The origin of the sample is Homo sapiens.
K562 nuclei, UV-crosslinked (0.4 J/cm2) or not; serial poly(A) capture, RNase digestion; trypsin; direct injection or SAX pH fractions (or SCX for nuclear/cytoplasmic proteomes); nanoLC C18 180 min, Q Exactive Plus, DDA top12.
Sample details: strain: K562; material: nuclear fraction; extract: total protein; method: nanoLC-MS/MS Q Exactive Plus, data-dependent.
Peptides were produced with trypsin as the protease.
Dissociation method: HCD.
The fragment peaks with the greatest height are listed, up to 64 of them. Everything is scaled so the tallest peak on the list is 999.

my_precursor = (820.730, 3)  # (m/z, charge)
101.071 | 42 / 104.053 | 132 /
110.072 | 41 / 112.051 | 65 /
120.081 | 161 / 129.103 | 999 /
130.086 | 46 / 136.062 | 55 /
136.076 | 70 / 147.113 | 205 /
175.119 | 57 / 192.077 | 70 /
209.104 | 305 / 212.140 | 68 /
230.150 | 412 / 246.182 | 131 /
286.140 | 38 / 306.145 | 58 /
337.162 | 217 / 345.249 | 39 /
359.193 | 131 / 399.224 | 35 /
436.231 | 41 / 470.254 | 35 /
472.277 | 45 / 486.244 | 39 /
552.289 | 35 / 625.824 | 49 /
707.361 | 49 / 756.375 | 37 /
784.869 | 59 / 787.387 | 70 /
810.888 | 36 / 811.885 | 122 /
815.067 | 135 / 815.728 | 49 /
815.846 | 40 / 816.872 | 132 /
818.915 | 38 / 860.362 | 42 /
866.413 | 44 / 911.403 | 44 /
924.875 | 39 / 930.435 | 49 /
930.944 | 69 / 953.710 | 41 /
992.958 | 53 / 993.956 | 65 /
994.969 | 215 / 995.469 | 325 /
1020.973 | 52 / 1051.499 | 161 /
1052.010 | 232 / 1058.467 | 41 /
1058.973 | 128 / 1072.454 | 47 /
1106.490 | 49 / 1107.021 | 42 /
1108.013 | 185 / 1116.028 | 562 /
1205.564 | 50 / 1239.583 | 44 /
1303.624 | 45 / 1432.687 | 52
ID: TKEIEQVYRQDC[+57.0215]ETFGMVVK
ID confidence: probable
Modifications: carbamidomethylation on C12
Formula: C106H170N28O35S2
Monoisotopic mass: 2459.1825 Da
Protein match: Periphilin-1 (PPHLN1, Q8NEY8)
Position in protein: 298-317
Organism: Homo sapiens
Residues whose order the peaks leave open: T1-K2, Y8-G16
Fragment annotation: 101.071: immonium Q, 104.053: immonium M, 120.081: immonium F, 129.103: y1-18, 130.086: y1-17, 136.076: immonium Y, 147.113: y1, 212.140: b2-18, 230.150: b2, 246.182: y2, 306.145: int(TFG), 345.249: y3, 359.193: b3, 472.277: b4, 815.067: parent-17^3, 816.872: y13^2, 866.413: y14^2, 930.435: y15^2, 930.944: y15^2 M+1, 992.958: b16^2, 994.969: y16^2, 995.469: y16^2 M+1, 1051.499: y17^2, 1052.010: y17^2 M+1, 1107.021: y18-18^2, 1108.013: b18^2, 1116.028: y18^2